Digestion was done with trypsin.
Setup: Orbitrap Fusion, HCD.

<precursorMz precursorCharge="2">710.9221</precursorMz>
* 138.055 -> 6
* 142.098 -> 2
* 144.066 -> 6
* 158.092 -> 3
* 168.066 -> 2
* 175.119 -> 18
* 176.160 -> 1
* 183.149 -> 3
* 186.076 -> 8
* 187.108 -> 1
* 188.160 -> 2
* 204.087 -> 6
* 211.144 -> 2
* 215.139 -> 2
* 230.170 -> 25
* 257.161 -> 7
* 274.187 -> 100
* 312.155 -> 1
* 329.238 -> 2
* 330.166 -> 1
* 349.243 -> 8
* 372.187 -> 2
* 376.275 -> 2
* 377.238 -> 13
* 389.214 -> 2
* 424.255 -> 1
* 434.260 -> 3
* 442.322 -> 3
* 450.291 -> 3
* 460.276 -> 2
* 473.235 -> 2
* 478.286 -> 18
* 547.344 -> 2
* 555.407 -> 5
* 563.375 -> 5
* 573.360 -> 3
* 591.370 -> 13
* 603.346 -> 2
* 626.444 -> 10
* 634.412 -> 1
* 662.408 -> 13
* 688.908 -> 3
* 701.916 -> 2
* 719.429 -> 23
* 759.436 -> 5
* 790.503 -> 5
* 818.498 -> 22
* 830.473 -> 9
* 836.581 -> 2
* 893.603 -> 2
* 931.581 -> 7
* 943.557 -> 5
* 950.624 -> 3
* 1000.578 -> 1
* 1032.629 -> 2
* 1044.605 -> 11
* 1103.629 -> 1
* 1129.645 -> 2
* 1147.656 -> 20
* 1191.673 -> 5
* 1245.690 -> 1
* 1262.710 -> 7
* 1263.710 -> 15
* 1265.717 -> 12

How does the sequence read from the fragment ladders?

A precursor at m/z 710.9221 with charge 2+ means a neutral mass of 1419.830 Da.

y ions: C-terminus first, starting mass water plus a proton (19.018):
y1 175.119: +156.101 = R
y2 274.187: +99.068 = V
y3 389.214: +115.027 = D
y5 603.346: +214.132 = possibly L/I + T (order not shown)
y? 759.436: +156.090 = possibly R, or G + V (order not shown)
y? 830.473: +71.037 = A
y? 943.557: +113.084 = L/I
y? 1044.605: +101.048 = T
Whole peptide (MH+) minus the last y ion: 376.23 = F with the terminal +229.16

b series (read from the N-terminus; start 1.007, a proton):
b1 377.238: +376.231 = F with the terminal +229.16
b2 478.286: +101.048 = T
b3 591.370: +113.084 = L/I
b4 662.408: +71.038 = A
b5 719.429: +57.021 = G
b6 818.498: +99.069 = V
b7 931.581: +113.083 = L/I
b8 1032.629: +101.048 = T
b9 1147.656: +115.027 = D
Remaining mass between the last b ion and MH+ - H2O: 255.17 = possibly R + V (order not shown)

The matching sequence is [+229.1629]-FTIAGVLTDVR, which has a calculated mass of 1419.829 Da. Caveat: nothing in these steps tells L from I.

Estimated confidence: 99%
Peaks accounted for:
y1	175.119
y2	274.187
y3	389.214
y5	603.346
y7	759.436
y8	830.473
y9	943.557
y10	1044.605
b1	377.238
b2	478.286
b3	591.370
b4	662.408
b5	719.429
b6	818.498
b7	931.581
b8	1032.629
b9	1147.656
y1-NH3	158.092
y2-NH3	257.161
y3-NH3	372.187
y4-NH3	473.235
b2-H2O	460.276
b3-H2O	573.360
b9-H2O	1129.645
a1	349.243
a2	450.291
a3	563.375
a4	634.412
a6	790.503
precursor-H2O++	701.916
internal TI	215.139
internal LTD-H2O	312.155
internal LTD	330.166
intact tag	230.170